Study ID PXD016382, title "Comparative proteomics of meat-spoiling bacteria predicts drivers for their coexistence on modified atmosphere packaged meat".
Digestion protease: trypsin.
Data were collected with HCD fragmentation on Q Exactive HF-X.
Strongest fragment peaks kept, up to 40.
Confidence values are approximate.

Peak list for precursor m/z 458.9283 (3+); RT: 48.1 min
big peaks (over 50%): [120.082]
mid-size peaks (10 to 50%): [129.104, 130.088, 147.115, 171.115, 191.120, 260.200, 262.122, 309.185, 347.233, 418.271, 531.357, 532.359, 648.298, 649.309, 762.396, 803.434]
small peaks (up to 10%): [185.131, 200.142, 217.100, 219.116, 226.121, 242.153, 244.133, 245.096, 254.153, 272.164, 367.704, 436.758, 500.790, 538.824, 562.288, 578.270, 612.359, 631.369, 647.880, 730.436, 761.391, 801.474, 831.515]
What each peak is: y1+ = 147.115, y2+ = 260.200, y5+ = 631.369, y6+ = 730.436, y7+ = 801.474, y8++ = 436.758, y10++ = 500.790, b2+ = 262.122, y1-H2O+ = 129.104, y1-NH3+ = 130.088, b2-NH3+ = 245.096, internal-LGA = 242.153, immonium F = 120.082
Call: FNLGAAAVHYAIK
Certainty: 0.99
PTMs: none
Elemental formula: C65H99N17O16
Theoretical neutral mass: 1373.7456 Da
Error: +12.7 ppm
Explained intensity: 43%
Backbone bonds with an ion: 8 of 12